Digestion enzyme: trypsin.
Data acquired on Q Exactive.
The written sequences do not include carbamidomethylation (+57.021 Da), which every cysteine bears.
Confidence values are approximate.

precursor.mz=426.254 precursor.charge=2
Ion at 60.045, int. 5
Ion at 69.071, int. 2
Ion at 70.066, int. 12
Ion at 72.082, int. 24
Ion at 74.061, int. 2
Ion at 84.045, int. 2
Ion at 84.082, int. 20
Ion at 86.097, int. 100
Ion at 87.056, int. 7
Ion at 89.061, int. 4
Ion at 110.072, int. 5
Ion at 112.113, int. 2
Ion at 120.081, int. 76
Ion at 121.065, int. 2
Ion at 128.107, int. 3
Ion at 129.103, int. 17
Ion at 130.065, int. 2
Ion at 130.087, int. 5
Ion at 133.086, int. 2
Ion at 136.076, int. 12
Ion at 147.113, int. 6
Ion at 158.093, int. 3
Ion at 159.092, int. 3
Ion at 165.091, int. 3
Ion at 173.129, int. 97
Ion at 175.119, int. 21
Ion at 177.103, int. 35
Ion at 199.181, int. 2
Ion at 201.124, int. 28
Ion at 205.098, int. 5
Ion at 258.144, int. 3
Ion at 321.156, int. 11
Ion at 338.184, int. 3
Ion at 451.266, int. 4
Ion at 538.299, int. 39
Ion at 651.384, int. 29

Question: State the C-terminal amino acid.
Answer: R, arginine.

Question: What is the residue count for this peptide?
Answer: Peptide length = 7 residues.

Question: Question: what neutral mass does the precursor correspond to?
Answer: Mass (neutral) 850.493 Da, computed as (m/z − 1.00728) × 2.

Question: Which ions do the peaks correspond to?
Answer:
- y1, 175.119
- y2, 338.184
- y3, 451.266
- y4, 538.299
- y5, 651.384
- b2, 201.124
- y1-NH3, 158.093
- y2-NH3, 321.156
- a1, 60.045
- a2, 173.129
- L/I immonium, 86.097
- Y immonium, 136.076

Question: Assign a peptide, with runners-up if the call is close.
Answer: SLISLYR [99%]